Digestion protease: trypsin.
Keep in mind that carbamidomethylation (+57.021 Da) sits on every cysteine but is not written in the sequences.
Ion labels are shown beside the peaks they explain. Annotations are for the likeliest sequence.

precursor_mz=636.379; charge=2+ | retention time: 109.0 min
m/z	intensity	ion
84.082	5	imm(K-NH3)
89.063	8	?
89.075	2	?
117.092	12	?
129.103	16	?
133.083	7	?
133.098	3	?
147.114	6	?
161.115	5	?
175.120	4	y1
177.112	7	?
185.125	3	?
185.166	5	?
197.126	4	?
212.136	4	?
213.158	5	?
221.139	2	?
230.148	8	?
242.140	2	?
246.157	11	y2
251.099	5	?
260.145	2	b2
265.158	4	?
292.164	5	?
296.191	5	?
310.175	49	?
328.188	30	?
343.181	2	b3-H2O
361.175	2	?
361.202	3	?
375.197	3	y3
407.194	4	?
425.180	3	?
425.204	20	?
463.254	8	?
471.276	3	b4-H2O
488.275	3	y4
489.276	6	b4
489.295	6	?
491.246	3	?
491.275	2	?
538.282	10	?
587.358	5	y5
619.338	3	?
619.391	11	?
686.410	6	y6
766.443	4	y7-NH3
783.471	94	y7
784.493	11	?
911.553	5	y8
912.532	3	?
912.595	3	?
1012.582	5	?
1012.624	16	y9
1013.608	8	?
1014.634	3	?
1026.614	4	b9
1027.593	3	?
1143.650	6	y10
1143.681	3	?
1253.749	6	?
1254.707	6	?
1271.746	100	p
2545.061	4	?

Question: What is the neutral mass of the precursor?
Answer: The m/z less the proton mass (1.00728), all multiplied by 2, is 1270.743 Da.

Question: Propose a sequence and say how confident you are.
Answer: KMTKPVVIEAR
Match probability: 0.90
Runners-up: none in contention

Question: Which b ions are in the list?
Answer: b2, b4 and b9.

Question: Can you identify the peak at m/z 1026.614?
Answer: m/z: 1026.614 | Ion: b9 | Description: the first 9 residues (KMTKPVVIE), charge 1+

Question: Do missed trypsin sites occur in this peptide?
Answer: The peptide has 1, after K1.

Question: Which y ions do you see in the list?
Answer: y1, y2, y3, y4, y5, y6, y7, y8, y9 and y10.